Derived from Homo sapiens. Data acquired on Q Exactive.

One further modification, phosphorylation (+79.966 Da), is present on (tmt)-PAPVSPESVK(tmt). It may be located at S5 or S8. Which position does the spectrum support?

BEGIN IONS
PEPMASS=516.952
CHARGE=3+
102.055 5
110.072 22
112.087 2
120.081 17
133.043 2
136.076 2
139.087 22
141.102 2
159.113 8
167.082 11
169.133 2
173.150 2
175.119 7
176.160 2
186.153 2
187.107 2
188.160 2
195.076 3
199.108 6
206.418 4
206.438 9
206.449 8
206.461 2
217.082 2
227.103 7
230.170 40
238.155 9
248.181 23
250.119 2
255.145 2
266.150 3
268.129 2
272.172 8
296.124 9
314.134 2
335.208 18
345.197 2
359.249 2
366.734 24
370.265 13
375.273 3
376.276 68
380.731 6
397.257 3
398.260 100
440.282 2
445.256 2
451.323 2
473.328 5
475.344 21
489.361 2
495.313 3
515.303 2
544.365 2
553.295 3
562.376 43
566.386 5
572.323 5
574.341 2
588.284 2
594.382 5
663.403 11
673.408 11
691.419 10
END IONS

The site that agrees with y3 at 562.376 and y4 at 691.419 is S5 and not S8. The peptide is (tmt)-PAPVS(ph)PESVK(tmt); the site is S5.

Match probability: 0.99
Interpreted peaks: [(376.276, "y1"), (475.344, "y2"), (562.376, "y3"), (691.419, "y4"), (398.260, "b2"), (495.313, "b3"), (594.382, "b4"), (359.249, "y1-NH3"), (544.365, "y3-H2O"), (673.408, "y4-H2O"), (663.403, "b5-H3PO4"), (370.265, "a2"), (566.386, "a4"), (159.113, "SV-CO internal"), (187.107, "SV internal"), (199.108, "PE-CO internal"), (217.082, "ES internal"), (227.103, "PE internal"), (296.124, "PES-H2O internal"), (314.134, "PES internal"), (102.055, "immonium E"), (230.170, "intact tag")]